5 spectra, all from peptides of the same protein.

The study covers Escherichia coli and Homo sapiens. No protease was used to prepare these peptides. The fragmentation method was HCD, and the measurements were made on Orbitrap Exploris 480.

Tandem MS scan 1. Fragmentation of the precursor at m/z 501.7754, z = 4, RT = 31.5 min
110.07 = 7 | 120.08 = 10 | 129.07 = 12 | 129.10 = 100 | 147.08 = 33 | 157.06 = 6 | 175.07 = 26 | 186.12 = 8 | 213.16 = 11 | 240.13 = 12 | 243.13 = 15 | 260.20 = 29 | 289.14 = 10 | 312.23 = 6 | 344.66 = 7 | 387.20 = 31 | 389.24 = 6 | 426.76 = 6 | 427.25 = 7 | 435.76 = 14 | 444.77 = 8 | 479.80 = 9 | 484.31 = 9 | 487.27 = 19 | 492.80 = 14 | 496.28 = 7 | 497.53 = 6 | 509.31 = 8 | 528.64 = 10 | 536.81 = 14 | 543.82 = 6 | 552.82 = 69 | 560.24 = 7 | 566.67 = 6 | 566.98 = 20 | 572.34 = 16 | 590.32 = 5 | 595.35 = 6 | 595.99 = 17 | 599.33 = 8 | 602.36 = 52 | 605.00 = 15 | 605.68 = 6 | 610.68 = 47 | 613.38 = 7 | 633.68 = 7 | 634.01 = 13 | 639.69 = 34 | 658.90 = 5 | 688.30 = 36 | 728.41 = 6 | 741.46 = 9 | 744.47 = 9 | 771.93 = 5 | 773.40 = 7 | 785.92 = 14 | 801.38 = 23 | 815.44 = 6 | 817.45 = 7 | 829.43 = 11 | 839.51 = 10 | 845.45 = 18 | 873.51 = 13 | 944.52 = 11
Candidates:
* SSDNRQIVSGSRDKTIKL - 99%
Fragment ions:
110.07 = 7 ? | 120.08 = 10 ? | 129.07 = 12 ? | 129.10 = 100 ? | 147.08 = 33 a2 | 157.06 = 6 b2-H2O | 175.07 = 26 b2 | 186.12 = 8 ? | 213.16 = 11 int IV | 240.13 = 12 ? | 243.13 = 15 ? | 260.20 = 29 y2 | 289.14 = 10 ? | 312.23 = 6 ? | 344.66 = 7 b6 2+ | 387.20 = 31 ? | 389.24 = 6 ? | 426.76 = 6 ? | 427.25 = 7 ? | 435.76 = 14 ? | 444.77 = 8 ? | 479.80 = 9 ? | 484.31 = 9 ? | 487.27 = 19 ? | 492.80 = 14 ? | 496.28 = 7 ? | 497.53 = 6 ? | 509.31 = 8 y9 2+ | 528.64 = 10 ? | 536.81 = 14 ? | 543.82 = 6 y10-H2O 2+ | 552.82 = 69 y10 2+ | 560.24 = 7 b5 | 566.67 = 6 ? | 566.98 = 20 ? | 572.34 = 16 y15 3+ | 590.32 = 5 ? | 595.35 = 6 ? | 595.99 = 17 ? | 599.33 = 8 ? | 602.36 = 52 y11 2+ | 605.00 = 15 ? | 605.68 = 6 ? | 610.68 = 47 y16 3+ | 613.38 = 7 ? | 633.68 = 7 ? | 634.01 = 13 ? | 639.69 = 34 y17 3+ | 658.90 = 5 y12 2+ | 688.30 = 36 b6 | 728.41 = 6 ? | 741.46 = 9 ? | 744.47 = 9 ? | 771.93 = 5 ? | 773.40 = 7 ? | 785.92 = 14 ? | 801.38 = 23 b7 | 815.44 = 6 ? | 817.45 = 7 ? | 829.43 = 11 ? | 839.51 = 10 ? | 845.45 = 18 ? | 873.51 = 13 ? | 944.52 = 11 ?

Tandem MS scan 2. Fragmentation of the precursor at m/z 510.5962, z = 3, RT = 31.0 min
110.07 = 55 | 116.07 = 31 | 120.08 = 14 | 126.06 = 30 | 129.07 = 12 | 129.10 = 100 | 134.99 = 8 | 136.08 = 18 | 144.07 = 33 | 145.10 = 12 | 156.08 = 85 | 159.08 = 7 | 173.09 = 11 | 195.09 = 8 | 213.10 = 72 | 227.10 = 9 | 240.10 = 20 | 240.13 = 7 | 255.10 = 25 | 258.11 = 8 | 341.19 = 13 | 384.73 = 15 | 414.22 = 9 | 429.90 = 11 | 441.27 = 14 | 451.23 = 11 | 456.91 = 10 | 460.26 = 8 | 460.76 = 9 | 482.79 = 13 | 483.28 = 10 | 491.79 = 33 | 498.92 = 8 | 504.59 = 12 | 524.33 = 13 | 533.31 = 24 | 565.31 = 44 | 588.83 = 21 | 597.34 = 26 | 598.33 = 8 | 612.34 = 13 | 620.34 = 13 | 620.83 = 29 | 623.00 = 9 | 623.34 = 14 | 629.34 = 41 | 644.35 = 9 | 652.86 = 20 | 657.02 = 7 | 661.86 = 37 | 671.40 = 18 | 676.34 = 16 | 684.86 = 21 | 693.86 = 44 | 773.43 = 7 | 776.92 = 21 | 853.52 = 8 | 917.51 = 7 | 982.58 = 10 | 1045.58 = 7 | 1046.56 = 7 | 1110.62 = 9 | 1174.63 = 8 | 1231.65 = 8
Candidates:
* [Acetyl]-TEQM[Oxidation]TLRGTLKGH - 99%
Fragment ions:
110.07 = 55 imm H | 116.07 = 31 a1 | 120.08 = 14 ? | 126.06 = 30 ? | 129.07 = 12 ? | 129.10 = 100 ? | 134.99 = 8 ? | 136.08 = 18 ? | 144.07 = 33 b1 | 145.10 = 12 ? | 156.08 = 85 y1 | 159.08 = 7 int GT | 173.09 = 11 ? | 195.09 = 8 ? | 213.10 = 72 y2 | 227.10 = 9 ? | 240.10 = 20 int EQ-H2O | 240.13 = 7 ? | 255.10 = 25 b2-H2O | 258.11 = 8 int EQ | 341.19 = 13 y3 | 384.73 = 15 y7 2+ | 414.22 = 9 ? | 429.90 = 11 ? | 441.27 = 14 y8 2+ | 451.23 = 11 ? | 456.91 = 10 ? | 460.26 = 8 ? | 460.76 = 9 ? | 482.79 = 13 y9-H2O 2+ | 483.28 = 10 y9-NH3 2+ | 491.79 = 33 y9 2+ | 498.92 = 8 ? | 504.59 = 12 precursor-H2O 3+ | 524.33 = 13 ? | 533.31 = 24 y10-CH4SO 2+ | 565.31 = 44 y10 2+ | 588.83 = 21 ? | 597.34 = 26 y11-CH4SO 2+ | 598.33 = 8 ? | 612.34 = 13 y6 | 620.34 = 13 y11-H2O 2+ | 620.83 = 29 y11-NH3 2+ | 623.00 = 9 ? | 623.34 = 14 ? | 629.34 = 41 y11 2+ | 644.35 = 9 ? | 652.86 = 20 ? | 657.02 = 7 ? | 661.86 = 37 y12-CH4SO 2+ | 671.40 = 18 ? | 676.34 = 16 ? | 684.86 = 21 y12-H2O 2+ | 693.86 = 44 y12 2+ | 773.43 = 7 ? | 776.92 = 21 ? | 853.52 = 8 ? | 917.51 = 7 ? | 982.58 = 10 y9 | 1045.58 = 7 ? | 1046.56 = 7 ? | 1110.62 = 9 ? | 1174.63 = 8 ? | 1231.65 = 8 ?

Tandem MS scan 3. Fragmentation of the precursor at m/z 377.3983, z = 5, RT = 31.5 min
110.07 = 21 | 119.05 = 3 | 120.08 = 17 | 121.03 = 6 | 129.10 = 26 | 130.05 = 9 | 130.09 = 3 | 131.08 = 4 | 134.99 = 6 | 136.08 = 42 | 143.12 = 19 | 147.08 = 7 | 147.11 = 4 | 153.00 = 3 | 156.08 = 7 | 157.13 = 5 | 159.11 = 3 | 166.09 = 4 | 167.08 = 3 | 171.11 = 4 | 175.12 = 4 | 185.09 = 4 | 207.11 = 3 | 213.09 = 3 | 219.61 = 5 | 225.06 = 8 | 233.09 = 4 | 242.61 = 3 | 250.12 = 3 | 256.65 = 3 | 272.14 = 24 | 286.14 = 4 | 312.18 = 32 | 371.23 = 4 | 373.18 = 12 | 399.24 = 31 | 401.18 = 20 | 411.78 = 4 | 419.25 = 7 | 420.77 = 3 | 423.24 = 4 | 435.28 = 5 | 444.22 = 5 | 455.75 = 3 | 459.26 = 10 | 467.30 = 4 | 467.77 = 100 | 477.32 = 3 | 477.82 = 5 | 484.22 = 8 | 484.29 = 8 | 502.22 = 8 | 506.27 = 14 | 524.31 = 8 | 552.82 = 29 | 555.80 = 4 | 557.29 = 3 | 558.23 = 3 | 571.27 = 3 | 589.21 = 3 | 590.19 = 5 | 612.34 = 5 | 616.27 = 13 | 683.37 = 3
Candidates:
* RDETNYGIPQRALRGH - 99%
Fragment ions:
110.07 = 21 imm H | 119.05 = 3 ? | 120.08 = 17 ? | 121.03 = 6 ? | 129.10 = 26 ? | 130.05 = 9 ? | 130.09 = 3 ? | 131.08 = 4 ? | 134.99 = 6 ? | 136.08 = 42 imm Y | 143.12 = 19 int GI-CO | 147.08 = 7 ? | 147.11 = 4 ? | 153.00 = 3 ? | 156.08 = 7 y1 | 157.13 = 5 ? | 159.11 = 3 ? | 166.09 = 4 ? | 167.08 = 3 ? | 171.11 = 4 int GI | 175.12 = 4 ? | 185.09 = 4 ? | 207.11 = 3 ? | 213.09 = 3 ? | 219.61 = 5 ? | 225.06 = 8 ? | 233.09 = 4 ? | 242.61 = 3 b4-H2O 2+ | 250.12 = 3 ? | 256.65 = 3 ? | 272.14 = 24 b2 | 286.14 = 4 ? | 312.18 = 32 y8 3+ | 371.23 = 4 ? | 373.18 = 12 a3 | 399.24 = 31 ? | 401.18 = 20 b3 | 411.78 = 4 ? | 419.25 = 7 y7 2+ | 420.77 = 3 ? | 423.24 = 4 y11 3+ | 435.28 = 5 ? | 444.22 = 5 b11 3+ | 455.75 = 3 ? | 459.26 = 10 y8-NH3 2+ | 467.30 = 4 ? | 467.77 = 100 y8 2+ | 477.32 = 3 ? | 477.82 = 5 ? | 484.22 = 8 b4-H2O | 484.29 = 8 ? | 502.22 = 8 b4 | 506.27 = 14 ? | 524.31 = 8 y9 2+ | 552.82 = 29 y10 2+ | 555.80 = 4 ? | 557.29 = 3 ? | 558.23 = 3 ? | 571.27 = 3 ? | 589.21 = 3 ? | 590.19 = 5 ? | 612.34 = 5 ? | 616.27 = 13 b5 | 683.37 = 3 ?

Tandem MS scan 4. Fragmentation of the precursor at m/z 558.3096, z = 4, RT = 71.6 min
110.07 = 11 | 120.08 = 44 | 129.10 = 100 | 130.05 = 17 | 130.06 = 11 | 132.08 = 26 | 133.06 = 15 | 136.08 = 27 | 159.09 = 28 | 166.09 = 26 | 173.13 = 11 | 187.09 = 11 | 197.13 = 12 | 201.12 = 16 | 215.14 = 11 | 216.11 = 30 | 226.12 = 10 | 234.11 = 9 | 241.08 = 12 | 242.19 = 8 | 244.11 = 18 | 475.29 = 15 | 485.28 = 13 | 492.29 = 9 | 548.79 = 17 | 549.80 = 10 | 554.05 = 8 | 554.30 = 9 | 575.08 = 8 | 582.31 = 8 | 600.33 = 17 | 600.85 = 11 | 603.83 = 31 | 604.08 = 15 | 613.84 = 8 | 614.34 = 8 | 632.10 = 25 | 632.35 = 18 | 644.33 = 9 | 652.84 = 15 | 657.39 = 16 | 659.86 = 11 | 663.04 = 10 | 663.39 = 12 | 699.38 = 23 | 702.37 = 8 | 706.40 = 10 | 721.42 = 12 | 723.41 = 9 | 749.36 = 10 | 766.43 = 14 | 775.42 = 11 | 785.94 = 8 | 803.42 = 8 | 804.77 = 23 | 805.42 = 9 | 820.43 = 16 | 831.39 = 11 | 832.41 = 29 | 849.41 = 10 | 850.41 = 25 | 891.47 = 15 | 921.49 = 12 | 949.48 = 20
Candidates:
* GWDKLVKVWNLANCKLKTN - 99%
Fragment ions:
110.07 = 11 ? | 120.08 = 44 ? | 129.10 = 100 ? | 130.05 = 17 ? | 130.06 = 11 ? | 132.08 = 26 ? | 133.06 = 15 y1 | 136.08 = 27 ? | 159.09 = 28 imm W | 166.09 = 26 ? | 173.13 = 11 ? | 187.09 = 11 ? | 197.13 = 12 ? | 201.12 = 16 ? | 215.14 = 11 ? | 216.11 = 30 a2 | 226.12 = 10 ? | 234.11 = 9 y2 | 241.08 = 12 ? | 242.19 = 8 ? | 244.11 = 18 b2 | 475.29 = 15 y4 | 485.28 = 13 ? | 492.29 = 9 ? | 548.79 = 17 ? | 549.80 = 10 ? | 554.05 = 8 precursor-NH3 4+ | 554.30 = 9 precursor-NH3 4+ isotope | 575.08 = 8 ? | 582.31 = 8 b5-H2O | 600.33 = 17 ? | 600.85 = 11 ? | 603.83 = 31 ? | 604.08 = 15 ? | 613.84 = 8 b10 2+ | 614.34 = 8 b10 2+ isotope | 632.10 = 25 ? | 632.35 = 18 ? | 644.33 = 9 y11-NH3 2+ | 652.84 = 15 y11 2+ | 657.39 = 16 ? | 659.86 = 11 ? | 663.04 = 10 y17 3+ | 663.39 = 12 ? | 699.38 = 23 b6 | 702.37 = 8 y12 2+ | 706.40 = 10 ? | 721.42 = 12 ? | 723.41 = 9 ? | 749.36 = 10 ? | 766.43 = 14 y13 2+ | 775.42 = 11 ? | 785.94 = 8 ? | 803.42 = 8 ? | 804.77 = 23 ? | 805.42 = 9 b14-H2O 2+ | 820.43 = 16 y7 | 831.39 = 11 ? | 832.41 = 29 ? | 849.41 = 10 ? | 850.41 = 25 ? | 891.47 = 15 y8 | 921.49 = 12 ? | 949.48 = 20 ?

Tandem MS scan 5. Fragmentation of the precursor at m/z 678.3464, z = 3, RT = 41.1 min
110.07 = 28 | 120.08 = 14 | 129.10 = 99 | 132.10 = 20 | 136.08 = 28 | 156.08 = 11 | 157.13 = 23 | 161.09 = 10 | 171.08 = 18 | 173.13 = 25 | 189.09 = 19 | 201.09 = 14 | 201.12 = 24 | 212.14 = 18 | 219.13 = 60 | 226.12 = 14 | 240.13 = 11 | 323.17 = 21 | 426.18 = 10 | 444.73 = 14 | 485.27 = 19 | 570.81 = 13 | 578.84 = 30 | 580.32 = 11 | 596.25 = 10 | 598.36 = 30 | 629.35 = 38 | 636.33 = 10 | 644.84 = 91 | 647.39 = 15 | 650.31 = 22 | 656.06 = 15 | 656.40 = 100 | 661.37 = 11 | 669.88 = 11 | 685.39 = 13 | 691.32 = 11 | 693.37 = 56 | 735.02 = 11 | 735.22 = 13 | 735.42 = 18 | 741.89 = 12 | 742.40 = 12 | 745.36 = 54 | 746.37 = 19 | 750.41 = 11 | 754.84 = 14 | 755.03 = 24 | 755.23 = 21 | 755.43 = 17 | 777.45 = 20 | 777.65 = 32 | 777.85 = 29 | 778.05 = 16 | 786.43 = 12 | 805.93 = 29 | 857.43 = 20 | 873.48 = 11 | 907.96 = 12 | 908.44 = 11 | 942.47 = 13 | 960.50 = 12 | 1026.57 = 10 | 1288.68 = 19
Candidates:
* KQEVISTSSKAEPPQCTSL - 99%
Fragment ions:
110.07 = 28 ? | 120.08 = 14 b2-H2O 2+ | 129.10 = 99 ? | 132.10 = 20 y1 | 136.08 = 28 ? | 156.08 = 11 ? | 157.13 = 23 ? | 161.09 = 10 ? | 171.08 = 18 ? | 173.13 = 25 ? | 189.09 = 19 ? | 201.09 = 14 ? | 201.12 = 24 y2-H2O | 212.14 = 18 ? | 219.13 = 60 y2 | 226.12 = 14 ? | 240.13 = 11 b2-NH3 | 323.17 = 21 int PPQ | 426.18 = 10 int PPQC | 444.73 = 14 ? | 485.27 = 19 b4 | 570.81 = 13 ? | 578.84 = 30 ? | 580.32 = 11 b11 2+ | 596.25 = 10 ? | 598.36 = 30 b5 | 629.35 = 38 ? | 636.33 = 10 b12-NH3 2+ | 644.84 = 91 b12 2+ | 647.39 = 15 ? | 650.31 = 22 ? | 656.06 = 15 ? | 656.40 = 100 ? | 661.37 = 11 ? | 669.88 = 11 ? | 685.39 = 13 b6 | 691.32 = 11 ? | 693.37 = 56 b13 2+ | 735.02 = 11 ? | 735.22 = 13 ? | 735.42 = 18 ? | 741.89 = 12 b14 2+ | 742.40 = 12 ? | 745.36 = 54 y7 | 746.37 = 19 ? | 750.41 = 11 ? | 754.84 = 14 ? | 755.03 = 24 ? | 755.23 = 21 ? | 755.43 = 17 ? | 777.45 = 20 ? | 777.65 = 32 ? | 777.85 = 29 ? | 778.05 = 16 ? | 786.43 = 12 b7 | 805.93 = 29 b15 2+ | 857.43 = 20 b16 2+ | 873.48 = 11 b8 | 907.96 = 12 b17 2+ | 908.44 = 11 ? | 942.47 = 13 b18-H2O 2+ | 960.50 = 12 b9 | 1026.57 = 10 ? | 1288.68 = 19 b12

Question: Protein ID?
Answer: Small ribosomal subunit protein RACK1 (RACK1, P63244, Homo sapiens).

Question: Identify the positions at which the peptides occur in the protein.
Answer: TEQMTLRGTLKGH (2-14), RDETNYGIPQRALRGH (47-62), SSDNRQIVSGSRDKTIKL (114-131), GWDKLVKVWNLANCKLKTN (169-187), KQEVISTSSKAEPPQCTSL (271-289).

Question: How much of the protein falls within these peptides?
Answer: 85 of 317 residues (27%).